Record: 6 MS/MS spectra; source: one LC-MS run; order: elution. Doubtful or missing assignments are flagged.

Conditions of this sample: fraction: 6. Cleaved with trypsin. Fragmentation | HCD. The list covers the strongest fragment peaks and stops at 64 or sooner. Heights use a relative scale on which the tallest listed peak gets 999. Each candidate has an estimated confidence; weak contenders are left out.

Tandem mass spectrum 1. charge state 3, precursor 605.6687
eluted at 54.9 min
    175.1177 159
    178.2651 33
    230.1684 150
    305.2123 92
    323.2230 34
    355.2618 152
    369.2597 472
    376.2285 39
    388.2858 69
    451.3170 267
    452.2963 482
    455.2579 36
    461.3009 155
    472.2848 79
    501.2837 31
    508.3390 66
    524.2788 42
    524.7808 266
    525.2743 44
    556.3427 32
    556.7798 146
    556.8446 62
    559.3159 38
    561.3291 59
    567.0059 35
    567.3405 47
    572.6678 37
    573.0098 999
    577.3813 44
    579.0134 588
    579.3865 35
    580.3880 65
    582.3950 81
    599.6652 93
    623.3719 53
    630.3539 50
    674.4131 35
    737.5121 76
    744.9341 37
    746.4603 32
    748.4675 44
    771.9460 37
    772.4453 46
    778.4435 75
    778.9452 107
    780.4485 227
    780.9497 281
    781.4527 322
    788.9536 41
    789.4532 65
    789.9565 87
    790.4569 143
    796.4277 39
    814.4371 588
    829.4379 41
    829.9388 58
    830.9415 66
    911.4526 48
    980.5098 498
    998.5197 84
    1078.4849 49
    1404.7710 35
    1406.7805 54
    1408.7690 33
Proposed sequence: (+304.21)-K(+304.21)PS(+79.97)PSASPTVR
Conf.: firm, 99%
Modifications: a TMTpro tag on the N-terminus, a TMTpro tag on K1 and phosphorylation on S3 | Precursor error: -5.8 ppm | Intensity explained: 46%
Peaks accounted for:
    175.1177 159 "y1"
    178.2651 33 "?"
    230.1684 150 "?"
    305.2123 92 "whole tag"
    323.2230 34 "?"
    355.2618 152 "?"
    369.2597 472 "b1^2"
    376.2285 39 "?"
    388.2858 69 "?"
    451.3170 267 "?"
    452.2963 482 "b3-98^2"
    455.2579 36 "y4-17"
    461.3009 155 "?"
    472.2848 79 "y4"
    501.2837 31 "b3^2"
    508.3390 66 "?"
    524.2788 42 "?"
    524.7808 266 "?"
    525.2743 44 "?"
    556.3427 32 "?"
    556.7798 146 "?"
    556.8446 62 "?"
    559.3159 38 "y5"
    561.3291 59 "?"
    567.0059 35 "?"
    567.3405 47 "?"
    572.6678 37 "?"
    573.0098 999 "prec-98^3"
    577.3813 44 "?"
    579.0134 588 "?"
    579.3865 35 "?"
    580.3880 65 "?"
    582.3950 81 "?"
    599.6652 93 "prec-18^3"
    623.3719 53 "b7-98^2"
    630.3539 50 "y6"
    674.4131 35 "?"
    737.5121 76 "b1"
    744.9341 37 "?"
    746.4603 32 "?"
    748.4675 44 "?"
    771.9460 37 "?"
    772.4453 46 "?"
    778.4435 75 "?"
    778.9452 107 "?"
    780.4485 227 "?"
    780.9497 281 "?"
    781.4527 322 "?"
    788.9536 41 "?"
    789.4532 65 "?"
    789.9565 87 "?"
    790.4569 143 "?"
    796.4277 39 "y8-18"
    814.4371 588 "y8"
    829.4379 41 "?"
    829.9388 58 "?"
    830.9415 66 "?"
    911.4526 48 "?"
    980.5098 498 "y10-98"
    998.5197 84 "?"
    1078.4849 49 "y10"
    1404.7710 35 "?"
    1406.7805 54 "?"
    1408.7690 33 "?"

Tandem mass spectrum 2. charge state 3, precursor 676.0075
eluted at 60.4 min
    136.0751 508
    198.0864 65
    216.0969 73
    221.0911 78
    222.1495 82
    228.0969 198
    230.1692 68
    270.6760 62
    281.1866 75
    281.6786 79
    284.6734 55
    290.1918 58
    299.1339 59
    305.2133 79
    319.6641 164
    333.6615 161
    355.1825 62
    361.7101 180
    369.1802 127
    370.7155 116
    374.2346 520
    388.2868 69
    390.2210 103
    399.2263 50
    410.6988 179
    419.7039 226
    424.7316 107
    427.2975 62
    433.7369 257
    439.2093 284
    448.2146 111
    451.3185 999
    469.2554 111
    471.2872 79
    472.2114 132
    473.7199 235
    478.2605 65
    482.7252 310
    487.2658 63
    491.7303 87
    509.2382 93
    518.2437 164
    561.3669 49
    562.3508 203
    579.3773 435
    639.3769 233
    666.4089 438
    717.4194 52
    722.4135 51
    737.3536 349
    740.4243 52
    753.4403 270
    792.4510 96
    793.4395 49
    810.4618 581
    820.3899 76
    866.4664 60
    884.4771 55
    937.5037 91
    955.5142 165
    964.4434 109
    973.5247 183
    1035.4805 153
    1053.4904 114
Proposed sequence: (+304.21)-S(+79.97)PPATGSAYGSSQK(+304.21)
Conf.: firm, 99%
Modifications: a TMTpro tag on the N-terminus, phosphorylation on S1 and a TMTpro tag on K14 | Precursor error: -2.9 ppm | Intensity explained: 56%
Peaks accounted for:
    136.0751 508 "imm(Y)"
    198.0864 65 "int. SQ-18"
    216.0969 73 "int. SQ"
    221.0911 78 "int. YG"
    222.1495 82 "?"
    228.0969 198 "?"
    230.1692 68 "?"
    270.6760 62 "?"
    281.1866 75 "?"
    281.6786 79 "y2-17^2"
    284.6734 55 "?"
    290.1918 58 "y2^2"
    299.1339 59 "?"
    305.2133 79 "whole tag"
    319.6641 164 "?"
    333.6615 161 "?"
    355.1825 62 "?"
    361.7101 180 "?"
    369.1802 127 "?"
    370.7155 116 "?"
    374.2346 520 "?"
    388.2868 69 "?"
    390.2210 103 "?"
    399.2263 50 "?"
    410.6988 179 "?"
    419.7039 226 "?"
    424.7316 107 "?"
    427.2975 62 "?"
    433.7369 257 "?"
    439.2093 284 "?"
    448.2146 111 "?"
    451.3185 999 "y1"
    469.2554 111 "?"
    471.2872 79 "b2-98"
    472.2114 132 "b1"
    473.7199 235 "?"
    478.2605 65 "y6-18^2"
    482.7252 310 "?"
    487.2658 63 "y6^2"
    491.7303 87 "?"
    509.2382 93 "?"
    518.2437 164 "?"
    561.3669 49 "y2-18"
    562.3508 203 "y2-17"
    579.3773 435 "y2"
    639.3769 233 "b4-98"
    666.4089 438 "y3"
    717.4194 52 "?"
    722.4135 51 "?"
    737.3536 349 "b4"
    740.4243 52 "b5-98"
    753.4403 270 "y4"
    792.4510 96 "y5-18"
    793.4395 49 "y5-17"
    810.4618 581 "y5"
    820.3899 76 "b5-18"
    866.4664 60 "?"
    884.4771 55 "b7-98"
    937.5037 91 "?"
    955.5142 165 "b8-98"
    964.4434 109 "b7-18"
    973.5247 183 "y6"
    1035.4805 153 "b8-18"
    1053.4904 114 "b8"

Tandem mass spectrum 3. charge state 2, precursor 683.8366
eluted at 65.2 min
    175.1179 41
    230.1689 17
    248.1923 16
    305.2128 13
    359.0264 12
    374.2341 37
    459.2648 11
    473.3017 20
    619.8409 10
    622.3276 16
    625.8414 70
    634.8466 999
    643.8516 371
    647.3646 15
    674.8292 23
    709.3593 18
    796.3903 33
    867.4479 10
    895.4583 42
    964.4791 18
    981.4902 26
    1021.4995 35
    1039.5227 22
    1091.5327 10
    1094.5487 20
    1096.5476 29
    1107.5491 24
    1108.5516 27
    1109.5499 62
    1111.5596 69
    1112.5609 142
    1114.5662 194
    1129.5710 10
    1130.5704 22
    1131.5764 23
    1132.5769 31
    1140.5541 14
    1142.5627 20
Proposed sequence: (+304.21)-S(+79.97)VSSYGNIR
Conf.: firm, 99%
Modifications: a TMTpro tag on the N-terminus and phosphorylation on S1 | Precursor error: -2.0 ppm | Intensity explained: 49%
Peaks accounted for:
    175.1179 41 "y1"
    230.1689 17 "?"
    248.1923 16 "?"
    305.2128 13 "whole tag"
    359.0264 12 "?"
    374.2341 37 "?"
    459.2648 11 "y4"
    473.3017 20 "b2-98"
    619.8409 10 "?"
    622.3276 16 "y5"
    625.8414 70 "?"
    634.8466 999 "prec-98^2"
    643.8516 371 "?"
    647.3646 15 "b4-98"
    674.8292 23 "prec-18^2"
    709.3593 18 "y6"
    796.3903 33 "y7"
    867.4479 10 "b6-98"
    895.4583 42 "y8"
    964.4791 18 "?"
    981.4902 26 "b7-98"
    1021.4995 35 "?"
    1039.5227 22 "?"
    1091.5327 10 "?"
    1094.5487 20 "?"
    1096.5476 29 "?"
    1107.5491 24 "?"
    1108.5516 27 "?"
    1109.5499 62 "?"
    1111.5596 69 "?"
    1112.5609 142 "?"
    1114.5662 194 "?"
    1129.5710 10 "?"
    1130.5704 22 "?"
    1131.5764 23 "?"
    1132.5769 31 "?"
    1140.5541 14 "?"
    1142.5627 20 "?"

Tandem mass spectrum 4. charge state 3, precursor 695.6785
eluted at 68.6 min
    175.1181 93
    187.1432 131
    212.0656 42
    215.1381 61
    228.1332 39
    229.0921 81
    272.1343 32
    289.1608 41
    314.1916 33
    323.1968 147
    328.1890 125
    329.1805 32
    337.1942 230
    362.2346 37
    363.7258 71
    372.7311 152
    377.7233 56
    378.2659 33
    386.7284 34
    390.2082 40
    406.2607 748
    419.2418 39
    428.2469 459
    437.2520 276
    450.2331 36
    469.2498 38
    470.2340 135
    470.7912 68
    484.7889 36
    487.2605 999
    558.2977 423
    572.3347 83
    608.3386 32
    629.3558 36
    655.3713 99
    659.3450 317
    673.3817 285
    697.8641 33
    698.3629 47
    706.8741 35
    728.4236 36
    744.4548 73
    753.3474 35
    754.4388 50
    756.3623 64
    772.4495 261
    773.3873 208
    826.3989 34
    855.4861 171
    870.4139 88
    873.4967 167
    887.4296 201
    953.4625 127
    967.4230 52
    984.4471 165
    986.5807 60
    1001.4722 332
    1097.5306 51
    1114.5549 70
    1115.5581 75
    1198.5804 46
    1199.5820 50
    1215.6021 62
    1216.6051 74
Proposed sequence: (+304.21)-TPS(+79.97)TVTLNNNTAPTNR
Conf.: good, 85%
Also possible: (+304.21)-TPST(+79.97)VTLNNNTAPTNR [speculative, 10%]
Modifications: a TMTpro tag on the N-terminus and phosphorylation on S3 | Precursor error: -4.2 ppm | Intensity explained: 73%
Peaks accounted for for the first candidate:
    175.1181 93 "y1"
    187.1432 131 "int. TL-28"
    212.0656 42 "?"
    215.1381 61 "int. TL"
    228.1332 39 "int. LN"
    229.0921 81 "int. NN"
    272.1343 32 "y2-17"
    289.1608 41 "y2"
    314.1916 33 "?"
    323.1968 147 "?"
    328.1890 125 "?"
    329.1805 32 "int. TLN"
    337.1942 230 "?"
    362.2346 37 "?"
    363.7258 71 "?"
    372.7311 152 "?"
    377.7233 56 "?"
    378.2659 33 "a1"
    386.7284 34 "?"
    390.2082 40 "y3"
    406.2607 748 "b1"
    419.2418 39 "?"
    428.2469 459 "int. VTLN"
    437.2520 276 "?"
    450.2331 36 "?"
    469.2498 38 "y4-18"
    470.2340 135 "y4-17"
    470.7912 68 "?"
    484.7889 36 "?"
    487.2605 999 "y4"
    558.2977 423 "y5"
    572.3347 83 "b3-98"
    608.3386 32 "?"
    629.3558 36 "?"
    655.3713 99 "?"
    659.3450 317 "y6"
    673.3817 285 "b4-98"
    697.8641 33 "?"
    698.3629 47 "?"
    706.8741 35 "?"
    728.4236 36 "?"
    744.4548 73 "?"
    753.3474 35 "b4-18"
    754.4388 50 "?"
    756.3623 64 "y7-17"
    772.4495 261 "b5-98"
    773.3873 208 "y7"
    826.3989 34 "?"
    855.4861 171 "?"
    870.4139 88 "?"
    873.4967 167 "b6-98"
    887.4296 201 "y8"
    953.4625 127 "b6-18"
    967.4230 52 "?"
    984.4471 165 "y9-17"
    986.5807 60 "b7-98"
    1001.4722 332 "y9"
    1097.5306 51 "y10-17"
    1114.5549 70 "y10"
    1115.5581 75 "y10 isotope"
    1198.5804 46 "?"
    1199.5820 50 "?"
    1215.6021 62 "y11"
    1216.6051 74 "y11 isotope"

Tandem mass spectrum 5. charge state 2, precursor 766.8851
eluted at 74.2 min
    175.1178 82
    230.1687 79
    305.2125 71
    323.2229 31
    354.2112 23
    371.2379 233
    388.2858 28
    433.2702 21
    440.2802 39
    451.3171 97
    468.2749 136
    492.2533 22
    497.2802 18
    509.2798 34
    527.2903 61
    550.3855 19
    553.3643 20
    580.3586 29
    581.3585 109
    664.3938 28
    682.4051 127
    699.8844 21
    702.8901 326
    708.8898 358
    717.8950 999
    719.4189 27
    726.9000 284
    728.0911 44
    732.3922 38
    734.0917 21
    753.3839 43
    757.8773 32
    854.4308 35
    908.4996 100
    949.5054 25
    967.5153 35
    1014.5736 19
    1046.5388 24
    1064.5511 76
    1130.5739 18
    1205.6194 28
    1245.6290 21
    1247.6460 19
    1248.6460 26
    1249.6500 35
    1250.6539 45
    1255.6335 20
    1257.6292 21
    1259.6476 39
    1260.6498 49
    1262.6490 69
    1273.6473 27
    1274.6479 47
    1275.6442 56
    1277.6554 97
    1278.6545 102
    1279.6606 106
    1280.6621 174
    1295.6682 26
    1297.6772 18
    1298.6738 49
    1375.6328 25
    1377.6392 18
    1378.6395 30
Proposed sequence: (+304.21)-YITPESS(+79.97)PVR
Conf.: good, 90%
Also possible: (+304.21)-YITPES(+79.97)SPVR [speculative, 10%]
Modifications: a TMTpro tag on the N-terminus and phosphorylation on S7 | Precursor error: -3.4 ppm | Intensity explained: 45%
Peaks accounted for for the first candidate:
    175.1178 82 "y1"
    230.1687 79 "?"
    305.2125 71 "whole tag"
    323.2229 31 "?"
    354.2112 23 "y3-17"
    371.2379 233 "y3"
    388.2858 28 "?"
    433.2702 21 "?"
    440.2802 39 "a1"
    451.3171 97 "?"
    468.2749 136 "b1"
    492.2533 22 "?"
    497.2802 18 "?"
    509.2798 34 "?"
    527.2903 61 "y5-98"
    550.3855 19 "?"
    553.3643 20 "a2"
    580.3586 29 "?"
    581.3585 109 "b2"
    664.3938 28 "b3-18"
    682.4051 127 "b3"
    699.8844 21 "?"
    702.8901 326 "?"
    708.8898 358 "?"
    717.8950 999 "prec-98^2"
    719.4189 27 "?"
    726.9000 284 "?"
    728.0911 44 "?"
    732.3922 38 "?"
    734.0917 21 "?"
    753.3839 43 "y7-98"
    757.8773 32 "prec-18^2"
    854.4308 35 "y8-98"
    908.4996 100 "b5"
    949.5054 25 "?"
    967.5153 35 "y9-98"
    1014.5736 19 "?"
    1046.5388 24 "?"
    1064.5511 76 "b7-98"
    1130.5739 18 "?"
    1205.6194 28 "?"
    1245.6290 21 "?"
    1247.6460 19 "?"
    1248.6460 26 "?"
    1249.6500 35 "?"
    1250.6539 45 "?"
    1255.6335 20 "?"
    1257.6292 21 "?"
    1259.6476 39 "?"
    1260.6498 49 "?"
    1262.6490 69 "?"
    1273.6473 27 "?"
    1274.6479 47 "?"
    1275.6442 56 "?"
    1277.6554 97 "?"
    1278.6545 102 "?"
    1279.6606 106 "?"
    1280.6621 174 "?"
    1295.6682 26 "?"
    1297.6772 18 "?"
    1298.6738 49 "?"
    1375.6328 25 "?"
    1377.6392 18 "?"
    1378.6395 30 "?"

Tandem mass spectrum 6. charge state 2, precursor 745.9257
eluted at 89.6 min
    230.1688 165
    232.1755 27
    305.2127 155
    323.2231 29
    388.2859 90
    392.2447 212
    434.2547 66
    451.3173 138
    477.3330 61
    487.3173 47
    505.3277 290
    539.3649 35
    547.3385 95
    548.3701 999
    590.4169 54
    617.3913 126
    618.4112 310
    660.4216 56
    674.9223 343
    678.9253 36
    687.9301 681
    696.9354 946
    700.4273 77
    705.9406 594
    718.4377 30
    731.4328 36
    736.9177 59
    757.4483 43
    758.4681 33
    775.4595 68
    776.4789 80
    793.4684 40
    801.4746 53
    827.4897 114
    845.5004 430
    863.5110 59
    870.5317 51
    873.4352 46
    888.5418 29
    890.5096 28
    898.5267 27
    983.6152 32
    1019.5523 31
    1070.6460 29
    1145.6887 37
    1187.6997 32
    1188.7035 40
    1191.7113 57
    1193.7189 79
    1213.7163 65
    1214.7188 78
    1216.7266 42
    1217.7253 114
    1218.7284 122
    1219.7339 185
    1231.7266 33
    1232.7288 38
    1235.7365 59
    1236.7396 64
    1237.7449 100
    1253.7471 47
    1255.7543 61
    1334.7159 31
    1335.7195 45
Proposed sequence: (+304.21)-SLITGS(+79.97)PK(+304.21)
Conf.: tentative, 50%
Also possible: (+304.21)-SLITGPS(+79.97)K(+304.21) [speculative, 20%]
Peaks accounted for for the first candidate:
    230.1688 165 "?"
    232.1755 27 "?"
    305.2127 155 "whole tag"
    323.2231 29 "?"
    388.2859 90 "?"
    392.2447 212 "b1"
    434.2547 66 "?"
    451.3173 138 "y1"
    477.3330 61 "a2"
    487.3173 47 "b2-18"
    505.3277 290 "b2"
    539.3649 35 "?"
    547.3385 95 "?"
    548.3701 999 "y2"
    590.4169 54 "a3"
    617.3913 126 "y3-98"
    618.4112 310 "b3"
    660.4216 56 "?"
    674.9223 343 "?"
    678.9253 36 "?"
    687.9301 681 "?"
    696.9354 946 "prec-98^2"
    700.4273 77 "?"
    705.9406 594 "?"
    718.4377 30 "?"
    731.4328 36 "?"
    736.9177 59 "prec-18^2"
    757.4483 43 "?"
    758.4681 33 "b5-18"
    775.4595 68 "y5-98"
    776.4789 80 "b5"
    793.4684 40 "?"
    801.4746 53 "?"
    827.4897 114 "?"
    845.5004 430 "b6-98"
    863.5110 59 "?"
    870.5317 51 "?"
    873.4352 46 "y5"
    888.5418 29 "y6-98"
    890.5096 28 "?"
    898.5267 27 "?"
    983.6152 32 "?"
    1019.5523 31 "?"
    1070.6460 29 "?"
    1145.6887 37 "?"
    1187.6997 32 "?"
    1188.7035 40 "?"
    1191.7113 57 "?"
    1193.7189 79 "?"
    1213.7163 65 "?"
    1214.7188 78 "?"
    1216.7266 42 "?"
    1217.7253 114 "?"
    1218.7284 122 "?"
    1219.7339 185 "?"
    1231.7266 33 "?"
    1232.7288 38 "?"
    1235.7365 59 "?"
    1236.7396 64 "?"
    1237.7449 100 "?"
    1253.7471 47 "?"
    1255.7543 61 "?"
    1334.7159 31 "?"
    1335.7195 45 "?"